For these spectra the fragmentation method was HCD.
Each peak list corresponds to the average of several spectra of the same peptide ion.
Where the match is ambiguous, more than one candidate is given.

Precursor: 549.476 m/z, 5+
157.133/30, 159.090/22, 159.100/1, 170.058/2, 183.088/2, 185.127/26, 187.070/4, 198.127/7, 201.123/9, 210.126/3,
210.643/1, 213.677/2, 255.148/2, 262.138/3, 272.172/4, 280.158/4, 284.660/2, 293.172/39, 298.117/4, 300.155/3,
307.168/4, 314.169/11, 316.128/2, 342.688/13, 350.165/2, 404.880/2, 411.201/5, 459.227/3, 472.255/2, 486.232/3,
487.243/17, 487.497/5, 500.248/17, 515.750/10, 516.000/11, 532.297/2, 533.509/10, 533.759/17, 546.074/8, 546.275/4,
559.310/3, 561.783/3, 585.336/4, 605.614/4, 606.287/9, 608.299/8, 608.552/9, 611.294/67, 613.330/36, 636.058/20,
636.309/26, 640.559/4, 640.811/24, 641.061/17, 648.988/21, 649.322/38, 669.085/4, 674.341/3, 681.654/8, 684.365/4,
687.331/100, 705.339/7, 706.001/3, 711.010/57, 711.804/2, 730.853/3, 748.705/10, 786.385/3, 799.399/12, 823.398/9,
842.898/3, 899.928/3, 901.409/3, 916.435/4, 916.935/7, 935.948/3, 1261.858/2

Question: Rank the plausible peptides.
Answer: ALEWLADIWWDDKKHYNPSLKD [99%]

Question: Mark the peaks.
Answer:
157.133 → a2
159.090 → imm. W
185.127 → b2
187.070 → int. AD
201.123 → int. SL
262.138 → y2
280.158 → y5 2+
298.117 → int. EW-H2O
300.155 → int. LAD
314.169 → b3
316.128 → int. EW
472.255 → a4
486.232 → int. WLAD
487.243 → y8 2+
500.248 → b4
546.074 → precursor-NH3 5+
546.275 → precursor-NH3 5+ 13C
559.310 → y5
585.336 → a5
611.294 → y14 3+
613.330 → b5
648.988 → y15 3+
649.322 → y15 3+ 13C
684.365 → b6
687.331 → y16 3+
711.010 → y17 3+
748.705 → y18 3+
799.399 → b7
823.398 → y13 2+
916.435 → y14 2+
916.935 → y14 2+ 13C

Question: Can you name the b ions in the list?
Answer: b2, b3, b4, b5, b6 and b7.

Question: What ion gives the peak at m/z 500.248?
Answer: For m/z 500.248, the assignment is b4: the first 4 residues (ALEW), charge 1+.

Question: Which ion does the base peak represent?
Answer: m/z 687.331 is identified as y16 3+, representing the last 16 residues (DIWWDDKKHYNPSLKD), charge 3+.

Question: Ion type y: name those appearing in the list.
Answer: y2, y5, y8, y13, y14, y15, y16, y17 and y18.